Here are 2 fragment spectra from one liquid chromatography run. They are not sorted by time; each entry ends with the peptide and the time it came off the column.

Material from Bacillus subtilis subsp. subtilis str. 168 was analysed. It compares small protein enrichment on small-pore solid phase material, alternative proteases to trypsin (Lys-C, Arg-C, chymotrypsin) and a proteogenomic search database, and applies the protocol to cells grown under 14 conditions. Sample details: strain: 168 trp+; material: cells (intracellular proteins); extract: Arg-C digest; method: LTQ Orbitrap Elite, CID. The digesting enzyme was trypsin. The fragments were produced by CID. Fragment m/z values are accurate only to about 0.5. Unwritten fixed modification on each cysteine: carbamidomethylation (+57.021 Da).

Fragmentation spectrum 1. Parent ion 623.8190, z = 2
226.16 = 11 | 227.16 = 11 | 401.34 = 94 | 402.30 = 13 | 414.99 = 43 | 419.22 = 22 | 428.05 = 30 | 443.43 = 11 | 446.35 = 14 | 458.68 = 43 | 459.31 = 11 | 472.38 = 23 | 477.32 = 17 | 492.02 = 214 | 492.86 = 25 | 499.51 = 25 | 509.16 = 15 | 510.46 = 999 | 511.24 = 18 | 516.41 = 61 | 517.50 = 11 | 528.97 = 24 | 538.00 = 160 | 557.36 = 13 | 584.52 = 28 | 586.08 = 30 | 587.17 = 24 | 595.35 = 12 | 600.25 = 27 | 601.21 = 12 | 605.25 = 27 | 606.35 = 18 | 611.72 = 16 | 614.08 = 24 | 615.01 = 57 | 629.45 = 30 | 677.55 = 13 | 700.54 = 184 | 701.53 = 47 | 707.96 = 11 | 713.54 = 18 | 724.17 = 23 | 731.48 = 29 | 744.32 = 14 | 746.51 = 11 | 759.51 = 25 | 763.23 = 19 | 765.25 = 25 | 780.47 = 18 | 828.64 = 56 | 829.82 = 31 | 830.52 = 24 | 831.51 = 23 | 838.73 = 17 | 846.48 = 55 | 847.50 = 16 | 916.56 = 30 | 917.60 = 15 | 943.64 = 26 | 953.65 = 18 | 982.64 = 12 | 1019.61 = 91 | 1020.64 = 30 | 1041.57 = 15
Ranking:
1. GDMDKAIDLLR [strong, 90%]
Assigned peaks:
401.34	y3
402.30	y3 M+1
419.22	b4
472.38	y8++
516.41	y4
517.50	y4 M+1
538.00	y9++
600.25	b6-H2O
601.21	b6-H2O M+1
615.01	precursor-H2O++
629.45	y5
700.54	y6
701.53	y6 M+1
731.48	b7
828.64	y7
829.82	y7 M+1
846.48	b8
847.50	b8 M+1
943.64	y8
RT (min): 39.4

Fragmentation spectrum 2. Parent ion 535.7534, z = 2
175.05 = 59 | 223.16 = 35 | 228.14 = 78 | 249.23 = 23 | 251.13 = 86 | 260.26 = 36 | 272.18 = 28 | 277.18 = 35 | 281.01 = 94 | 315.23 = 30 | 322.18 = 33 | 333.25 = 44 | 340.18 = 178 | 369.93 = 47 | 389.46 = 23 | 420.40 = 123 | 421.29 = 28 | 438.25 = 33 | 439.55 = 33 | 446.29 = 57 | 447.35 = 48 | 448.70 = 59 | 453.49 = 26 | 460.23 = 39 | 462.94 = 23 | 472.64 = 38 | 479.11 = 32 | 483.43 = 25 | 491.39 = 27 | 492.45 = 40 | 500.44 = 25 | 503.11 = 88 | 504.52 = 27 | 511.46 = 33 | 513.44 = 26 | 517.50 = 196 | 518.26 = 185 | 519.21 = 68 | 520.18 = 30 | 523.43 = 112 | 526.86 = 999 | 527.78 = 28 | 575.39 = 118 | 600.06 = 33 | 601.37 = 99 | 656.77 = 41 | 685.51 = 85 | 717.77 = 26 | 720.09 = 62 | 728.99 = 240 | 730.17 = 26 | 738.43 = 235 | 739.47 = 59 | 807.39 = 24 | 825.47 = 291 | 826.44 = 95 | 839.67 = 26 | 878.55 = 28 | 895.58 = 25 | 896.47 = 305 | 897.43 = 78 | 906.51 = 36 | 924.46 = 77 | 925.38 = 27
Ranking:
1. SSASYEEAVK [very strong, 99%]
Assigned peaks:
175.05	b2
315.23	b4-H2O
333.25	b4
446.29	y4
526.86	precursor-H2O++
575.39	y5
738.43	y6
739.47	y6 M+1
825.47	y7
826.44	y7 M+1
878.55	y8-H2O
896.47	y8
897.43	y8 M+1
906.51	b9-H2O
924.46	b9
925.38	b9 M+1
RT (min): 14.5